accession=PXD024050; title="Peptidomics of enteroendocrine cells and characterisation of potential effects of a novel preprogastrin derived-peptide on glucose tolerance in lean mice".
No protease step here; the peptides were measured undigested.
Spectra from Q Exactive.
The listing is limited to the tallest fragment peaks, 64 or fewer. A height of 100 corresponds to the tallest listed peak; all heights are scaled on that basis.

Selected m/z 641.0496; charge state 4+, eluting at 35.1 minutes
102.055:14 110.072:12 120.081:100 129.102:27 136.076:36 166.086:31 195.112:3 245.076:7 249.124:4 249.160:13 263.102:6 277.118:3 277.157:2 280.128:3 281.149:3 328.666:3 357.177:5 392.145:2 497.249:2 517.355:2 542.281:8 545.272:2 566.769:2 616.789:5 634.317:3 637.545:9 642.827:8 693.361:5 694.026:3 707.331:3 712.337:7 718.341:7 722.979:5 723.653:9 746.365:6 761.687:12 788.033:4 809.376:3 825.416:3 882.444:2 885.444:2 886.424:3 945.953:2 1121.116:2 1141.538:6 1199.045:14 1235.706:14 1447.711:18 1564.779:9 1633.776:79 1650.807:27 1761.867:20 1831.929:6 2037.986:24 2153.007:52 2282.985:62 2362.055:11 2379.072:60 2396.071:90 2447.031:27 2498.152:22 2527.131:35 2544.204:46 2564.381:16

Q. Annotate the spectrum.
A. y1 166.086, y2 280.128, b2 249.124, b4 542.281, b5^2 328.666, b6^2 357.177, b12^2 642.827, b13 1447.711, b15 1633.776, b16 1761.867, b18 2037.986, b19 2153.007, b19^3 718.341, b20^2 1141.538, b21 2396.071, y2-17 263.102, y3-17 392.145, y21-17^2 1199.045, b12-17^2 634.317, b21-17 2379.072, internal-ED 245.076, internal-FE 277.118, immonium E 102.055, immonium H 110.072, immonium F 120.081, immonium Y 136.076

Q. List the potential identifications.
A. {"FTRHNGTGGRSIYGEKFEDENF": "near certain, 99%"}

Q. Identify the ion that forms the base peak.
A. m/z 120.081 represents immonium F, namely the immonium ion of phenylalanine.